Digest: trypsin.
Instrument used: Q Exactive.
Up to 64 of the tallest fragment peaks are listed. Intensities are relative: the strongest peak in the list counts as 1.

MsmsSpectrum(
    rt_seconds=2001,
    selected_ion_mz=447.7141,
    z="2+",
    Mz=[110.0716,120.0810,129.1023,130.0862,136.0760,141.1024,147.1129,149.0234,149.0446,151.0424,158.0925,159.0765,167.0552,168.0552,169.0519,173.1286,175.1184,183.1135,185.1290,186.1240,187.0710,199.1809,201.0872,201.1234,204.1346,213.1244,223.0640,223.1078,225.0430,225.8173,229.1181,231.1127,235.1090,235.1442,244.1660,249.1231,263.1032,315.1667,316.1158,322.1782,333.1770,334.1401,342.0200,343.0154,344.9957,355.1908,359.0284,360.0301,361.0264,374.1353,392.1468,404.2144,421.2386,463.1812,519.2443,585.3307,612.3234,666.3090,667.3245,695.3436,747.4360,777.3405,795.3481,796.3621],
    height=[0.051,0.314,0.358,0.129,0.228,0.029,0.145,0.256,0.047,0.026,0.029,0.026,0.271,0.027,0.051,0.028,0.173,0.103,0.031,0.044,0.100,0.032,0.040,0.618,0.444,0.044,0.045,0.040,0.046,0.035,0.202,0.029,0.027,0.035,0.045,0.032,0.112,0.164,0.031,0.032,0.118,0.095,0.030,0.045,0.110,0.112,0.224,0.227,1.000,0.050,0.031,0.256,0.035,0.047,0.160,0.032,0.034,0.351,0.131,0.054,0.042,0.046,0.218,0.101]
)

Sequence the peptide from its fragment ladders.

The precursor ion at m/z 447.7141 carries charge 2+, so its neutral mass is 893.414 Da.

From a start of water plus a proton (19.018), the y ions read from the C-terminal end:
y1 147.1129: +128.0951 = K
y2 204.1346: +57.0217 = G
y3 333.1770: +129.0424 = E
y4 404.2144: +71.0374 = A
y5 519.2443: +115.0299 = D
y6 666.3090: +147.0647 = F
y7 795.3481: +129.0391 = E
Step from the final y ion to the whole peptide (MH+): 99.07 = V

matched_peptide = VEFDAEGK; calculated_mass = 893.413 Da.

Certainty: 0.99
Fragment ions:
mz,ion
201.1234,a2
204.1346,y2
129.1023,y1-H2O
666.3090,y6
120.0810,immonium F
404.2144,y4
795.3481,y7
229.1181,b2
315.1667,y3-H2O
519.2443,y5
147.1129,y1
130.0862,y1-NH3
333.1770,y3
334.1401,int(FDA)
374.1353,int(EFD-H2O)
463.1812,int(EFDA)
777.3405,y7-H2O
186.1240,y2-H2O
316.1158,int(DAE)
392.1468,int(EFD)